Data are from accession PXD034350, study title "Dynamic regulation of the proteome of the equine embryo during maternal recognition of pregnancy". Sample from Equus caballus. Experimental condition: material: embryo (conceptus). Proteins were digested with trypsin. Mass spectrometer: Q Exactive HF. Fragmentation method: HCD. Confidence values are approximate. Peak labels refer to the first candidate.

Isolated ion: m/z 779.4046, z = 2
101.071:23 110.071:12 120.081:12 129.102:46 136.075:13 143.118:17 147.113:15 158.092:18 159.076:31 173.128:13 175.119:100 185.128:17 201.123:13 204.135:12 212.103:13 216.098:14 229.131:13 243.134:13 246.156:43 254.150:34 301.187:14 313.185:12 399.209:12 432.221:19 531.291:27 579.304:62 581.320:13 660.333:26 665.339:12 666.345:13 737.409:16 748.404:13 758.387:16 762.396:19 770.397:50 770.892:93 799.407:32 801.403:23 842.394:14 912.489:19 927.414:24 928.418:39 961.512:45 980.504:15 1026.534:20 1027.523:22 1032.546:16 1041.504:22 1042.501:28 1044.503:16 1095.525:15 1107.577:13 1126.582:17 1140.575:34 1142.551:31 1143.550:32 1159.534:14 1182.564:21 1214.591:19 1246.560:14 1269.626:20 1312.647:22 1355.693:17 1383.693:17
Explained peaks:
175.119 → y1
246.156 → y2
432.221 → y3
531.291 → y4
660.333 → y5
579.304 → y9^2
159.076 → b2
1027.523 → b9
1126.582 → b10
1312.647 → b11
1383.693 → b12
158.092 → y1-NH3
229.131 → y2-NH3
799.407 → y6-NH3
912.489 → y7-NH3
1026.534 → y8-NH3
1140.575 → y9-NH3
1269.626 → y10-NH3
254.150 → b3-H2O
1355.693 → a12
770.397 → prec-H2O^2
770.892 → prec-NH3^2
173.128 → SL-CO internal
201.123 → SL internal
243.134 → LE internal
Ranking:
- ASLENNLREVE[Carbamidomethyl]AR (confidence 0.90)
Mods: carbamidomethylation on E11
Mass error: +2.5 ppm
Bond coverage: 7 of 12
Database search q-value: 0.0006
Residues whose order the peaks leave open: A1-S2, L3-E4, N5-R8